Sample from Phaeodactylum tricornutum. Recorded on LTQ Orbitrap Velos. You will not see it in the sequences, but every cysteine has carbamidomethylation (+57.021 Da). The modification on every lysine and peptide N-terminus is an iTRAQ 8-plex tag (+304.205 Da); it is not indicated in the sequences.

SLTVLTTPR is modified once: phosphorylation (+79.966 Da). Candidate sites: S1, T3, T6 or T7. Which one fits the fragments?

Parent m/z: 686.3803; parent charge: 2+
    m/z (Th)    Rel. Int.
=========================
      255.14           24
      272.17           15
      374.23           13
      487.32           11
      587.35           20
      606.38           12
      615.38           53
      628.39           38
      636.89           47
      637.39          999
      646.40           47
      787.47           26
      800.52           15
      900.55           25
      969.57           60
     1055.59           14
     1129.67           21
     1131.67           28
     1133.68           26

The peptide is S[Phospho]LTVLTTPR; the site is S1. The observation of y(7) at 787.47 and y(8) at 900.55 is consistent with S1 and inconsistent with T3. The site that agrees with y(5) at 587.35, y(7) at 787.47 and y(8) at 900.55 is S1 and not T6. The observation of y(5) at 587.35, y(7) at 787.47 and y(8) at 900.55 is consistent with S1 and inconsistent with T7.

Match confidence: 0.99
Ion assignments: 255.14 -> y(2)-17, 272.17 -> y(2), 487.32 -> b(2)-98, 587.35 -> y(5), 637.39 -> prec-98^2, 787.47 -> y(7), 800.52 -> b(5)-98, 900.55 -> y(8)